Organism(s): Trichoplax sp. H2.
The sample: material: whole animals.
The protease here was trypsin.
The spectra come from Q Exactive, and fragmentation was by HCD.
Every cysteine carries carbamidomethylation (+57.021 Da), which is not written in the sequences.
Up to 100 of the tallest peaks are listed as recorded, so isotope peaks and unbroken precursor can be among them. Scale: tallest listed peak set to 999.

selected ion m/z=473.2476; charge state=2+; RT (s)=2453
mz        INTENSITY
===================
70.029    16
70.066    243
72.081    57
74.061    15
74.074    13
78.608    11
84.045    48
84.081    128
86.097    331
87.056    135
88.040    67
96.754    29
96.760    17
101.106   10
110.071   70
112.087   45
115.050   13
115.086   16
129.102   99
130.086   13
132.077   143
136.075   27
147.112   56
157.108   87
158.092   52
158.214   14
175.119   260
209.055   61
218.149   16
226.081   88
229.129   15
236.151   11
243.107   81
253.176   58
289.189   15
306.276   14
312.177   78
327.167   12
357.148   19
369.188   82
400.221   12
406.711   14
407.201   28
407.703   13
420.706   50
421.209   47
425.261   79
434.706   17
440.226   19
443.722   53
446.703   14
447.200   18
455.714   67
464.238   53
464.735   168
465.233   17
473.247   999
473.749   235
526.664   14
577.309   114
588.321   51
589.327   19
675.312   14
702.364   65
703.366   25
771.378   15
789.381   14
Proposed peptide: RPDAPYAR
Match confidence: 0.95
Mods: none | Chemical formula: C41H64N14O12 | Explained intensity: 53% | Protein: Aldehyde dehydrogenase domain-containing protein (TRIADDRAFT_23891, B3RW19) | Residues: 582-589 | Measured neutral mass: 944.481 Da
Fragment assignments: 70.066 (imm. P); 88.040 (imm. D); 112.087 (imm. R-NH3); 136.075 (imm. Y); 157.108 (y1-H2O); 158.092 (y1-NH3); 175.119 (y1); 229.129 (y2-NH3); 236.151 (b2-H2O); 369.188 (b3); 440.226 (b4); 464.238 (prec-H2O 2+); 464.735 (prec-NH3 2+); 465.233 (prec-NH3 2+ isotope); 473.247 (prec 2+); 473.749 (prec 2+ isotope); 577.309 (y5); 675.312 (y6-NH3); 771.378 (b7); 789.381 (y7)